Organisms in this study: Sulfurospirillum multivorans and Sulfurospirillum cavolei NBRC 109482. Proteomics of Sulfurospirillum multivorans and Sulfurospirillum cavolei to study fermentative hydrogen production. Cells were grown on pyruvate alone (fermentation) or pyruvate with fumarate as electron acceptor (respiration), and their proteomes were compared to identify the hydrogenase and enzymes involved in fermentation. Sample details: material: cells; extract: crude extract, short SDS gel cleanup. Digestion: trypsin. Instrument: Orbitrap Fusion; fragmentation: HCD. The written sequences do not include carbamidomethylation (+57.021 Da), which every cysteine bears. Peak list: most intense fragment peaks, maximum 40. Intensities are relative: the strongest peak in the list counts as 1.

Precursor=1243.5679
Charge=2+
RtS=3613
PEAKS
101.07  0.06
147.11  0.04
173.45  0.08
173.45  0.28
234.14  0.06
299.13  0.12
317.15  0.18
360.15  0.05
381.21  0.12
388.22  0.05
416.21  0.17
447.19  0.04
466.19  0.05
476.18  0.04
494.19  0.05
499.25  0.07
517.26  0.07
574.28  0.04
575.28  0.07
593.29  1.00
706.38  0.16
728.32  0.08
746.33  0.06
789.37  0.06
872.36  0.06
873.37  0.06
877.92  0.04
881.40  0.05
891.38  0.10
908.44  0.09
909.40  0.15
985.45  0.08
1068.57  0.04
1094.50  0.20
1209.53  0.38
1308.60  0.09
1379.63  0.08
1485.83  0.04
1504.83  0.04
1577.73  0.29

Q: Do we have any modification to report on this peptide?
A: Yes; deamidation on N14.

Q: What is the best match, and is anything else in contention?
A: TSQVTGDGYPTAVN(+0.98)GESDIPDFSK
Confidence in the match: 0.99

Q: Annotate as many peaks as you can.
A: 101.07 is imm. Q, 147.11 is y1, 234.14 is y2, 299.13 is b3-H2O, 317.15 is b3, 360.15 is internal PDF, 381.21 is y3, 388.22 is a4, 416.21 is b4, 447.19 is internal PDFS, 499.25 is b5-H2O, 517.26 is b5, 574.28 is b6, 575.28 is y5-H2O, 593.29 is y5, 706.38 is y6, 728.32 is b8-H2O, 746.33 is b8, 789.37 is y15 2+, 881.40 is a9, 891.38 is b9-H2O, 908.44 is y8, 909.40 is b9, 1094.50 is y10, 1209.53 is y11, 1308.60 is y12, 1379.63 is y13, 1577.73 is y15

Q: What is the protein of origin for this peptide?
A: Outer membrane porin (SMUL_0627, A0AA86ALN7, Sulfurospirillum multivorans), residues 171 to 194.